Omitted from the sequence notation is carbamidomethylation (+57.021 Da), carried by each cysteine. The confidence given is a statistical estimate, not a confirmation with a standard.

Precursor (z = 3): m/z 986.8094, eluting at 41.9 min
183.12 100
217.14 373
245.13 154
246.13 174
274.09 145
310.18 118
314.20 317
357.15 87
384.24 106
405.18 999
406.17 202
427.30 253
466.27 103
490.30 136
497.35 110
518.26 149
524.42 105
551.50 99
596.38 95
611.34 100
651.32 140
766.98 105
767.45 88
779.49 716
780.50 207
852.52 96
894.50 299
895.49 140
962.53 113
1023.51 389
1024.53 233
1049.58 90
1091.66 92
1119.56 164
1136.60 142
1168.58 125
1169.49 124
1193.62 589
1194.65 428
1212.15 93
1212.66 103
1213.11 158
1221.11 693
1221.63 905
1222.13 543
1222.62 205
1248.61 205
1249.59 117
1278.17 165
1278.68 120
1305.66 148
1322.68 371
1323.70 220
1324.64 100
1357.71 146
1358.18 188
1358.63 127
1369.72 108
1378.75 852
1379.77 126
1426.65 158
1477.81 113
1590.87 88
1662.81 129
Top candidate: MLCIPMDHGISNGPIEGLEDPASTIYK [confident]
Molecular formula: C128H204N32O42S3
Calculated monoisotopic mass: 2957.3973 Da
Error: +3.1 ppm
Intensity explained: 56%
Backbone bonds with an ion: 17 of 26
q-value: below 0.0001
Peak identities: 217.14: a2; 245.13: b2; 310.18: y2; 405.18: b3; 406.17: b3+i; 490.30: a4; 518.26: b4; 524.42: y4; 611.34: y5; 766.98: y14^2; 779.49: y7; 780.50: y7+i; 852.52: y16^2; 894.50: y8; 895.49: y8+i; 1023.51: y9; 1024.53: y9+i; 1049.58: y20^2; 1119.56: y10-NH3; 1136.60: y10; 1168.58: b10; 1193.62: y11; 1194.65: y11+i; 1212.15: y23-H2O^2; 1221.11: y23^2; 1305.66: y12-NH3; 1322.68: y12; 1323.70: y12+i; 1357.71: y25^2; 1369.72: b12; 1426.65: b13

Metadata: Species sampled: Nitrosopumilus maritimus SCM1. Conditions of this sample: strain: SCM1; material: whole cells; medium: trace metal clean medium with 1 mM ammonia. Proteins were proteolysed with trypsin. Note that the instrument was Orbitrap Fusion. Fragment m/z values are accurate only to about 0.5.